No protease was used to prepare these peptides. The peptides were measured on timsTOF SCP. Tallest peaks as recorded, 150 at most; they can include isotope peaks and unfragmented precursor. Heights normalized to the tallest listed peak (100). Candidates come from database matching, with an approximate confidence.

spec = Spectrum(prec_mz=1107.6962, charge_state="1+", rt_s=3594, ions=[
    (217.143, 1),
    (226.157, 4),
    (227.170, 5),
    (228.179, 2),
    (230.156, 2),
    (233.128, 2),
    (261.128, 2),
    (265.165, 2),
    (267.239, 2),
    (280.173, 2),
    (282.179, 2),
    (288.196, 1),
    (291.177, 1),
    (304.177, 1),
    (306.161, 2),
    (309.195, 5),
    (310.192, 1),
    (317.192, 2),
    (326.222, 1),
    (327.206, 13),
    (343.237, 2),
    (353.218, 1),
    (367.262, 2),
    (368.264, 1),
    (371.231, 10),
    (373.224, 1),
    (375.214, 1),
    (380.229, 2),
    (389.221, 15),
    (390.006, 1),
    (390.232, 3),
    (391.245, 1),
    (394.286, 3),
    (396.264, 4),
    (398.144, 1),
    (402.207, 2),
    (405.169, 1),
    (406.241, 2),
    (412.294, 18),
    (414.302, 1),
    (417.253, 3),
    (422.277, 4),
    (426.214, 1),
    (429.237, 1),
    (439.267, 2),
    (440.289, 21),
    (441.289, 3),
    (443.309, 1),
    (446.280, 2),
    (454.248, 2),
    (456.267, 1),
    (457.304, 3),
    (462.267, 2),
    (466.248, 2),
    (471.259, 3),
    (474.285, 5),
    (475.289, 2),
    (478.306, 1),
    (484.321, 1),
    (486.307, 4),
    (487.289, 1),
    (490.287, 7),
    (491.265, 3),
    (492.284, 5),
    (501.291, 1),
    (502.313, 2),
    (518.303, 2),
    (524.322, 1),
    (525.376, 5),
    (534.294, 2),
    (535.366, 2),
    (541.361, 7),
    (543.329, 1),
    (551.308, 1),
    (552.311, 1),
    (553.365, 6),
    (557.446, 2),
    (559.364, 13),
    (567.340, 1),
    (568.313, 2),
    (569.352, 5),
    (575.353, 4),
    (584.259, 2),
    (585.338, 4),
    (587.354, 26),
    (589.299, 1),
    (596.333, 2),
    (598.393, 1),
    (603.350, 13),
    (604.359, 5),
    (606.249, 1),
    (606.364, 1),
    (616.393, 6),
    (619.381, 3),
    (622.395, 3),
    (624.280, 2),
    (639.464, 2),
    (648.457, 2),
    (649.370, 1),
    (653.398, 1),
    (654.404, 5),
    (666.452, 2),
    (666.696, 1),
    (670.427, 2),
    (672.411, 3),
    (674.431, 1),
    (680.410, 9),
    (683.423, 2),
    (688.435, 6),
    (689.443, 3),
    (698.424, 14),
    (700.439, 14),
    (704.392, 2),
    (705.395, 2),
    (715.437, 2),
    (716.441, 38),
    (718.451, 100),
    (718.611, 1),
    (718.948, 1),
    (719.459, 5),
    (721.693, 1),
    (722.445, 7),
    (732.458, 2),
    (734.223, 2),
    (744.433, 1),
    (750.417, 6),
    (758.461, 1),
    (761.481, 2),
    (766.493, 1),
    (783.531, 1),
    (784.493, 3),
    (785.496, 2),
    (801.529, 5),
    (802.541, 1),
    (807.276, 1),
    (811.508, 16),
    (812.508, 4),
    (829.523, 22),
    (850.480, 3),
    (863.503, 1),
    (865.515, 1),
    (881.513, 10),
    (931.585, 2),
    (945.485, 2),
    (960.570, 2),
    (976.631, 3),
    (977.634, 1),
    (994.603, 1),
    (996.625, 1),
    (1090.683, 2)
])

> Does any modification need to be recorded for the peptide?
No modification to report.

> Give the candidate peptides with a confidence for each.
1. ILYPKTLFL (99%)

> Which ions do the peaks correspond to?
b(2) 227.170
internal PKT-H2O 309.195
internal PKT 327.206
internal KTL 343.237
internal YPK 389.221
b(3) 390.232
internal PKTL 440.289
internal PKTL 13C 441.289
y(4)-H2O 475.289
b(4) 487.289
internal PKTLF 587.354
a(6) 688.435
a(6) 13C 689.443
b(6)-H2O 698.424
y(6)-H2O 700.439
b(6) 716.441
y(6) 718.451
y(6) 13C 719.459
a(7) 801.529
a(7) 13C 802.541
b(7)-H2O 811.508
b(7)-H2O 13C 812.508
b(7) 829.523
y(7)-H2O 863.503
y(7) 881.513
y(8) 994.603
p-NH3 1090.683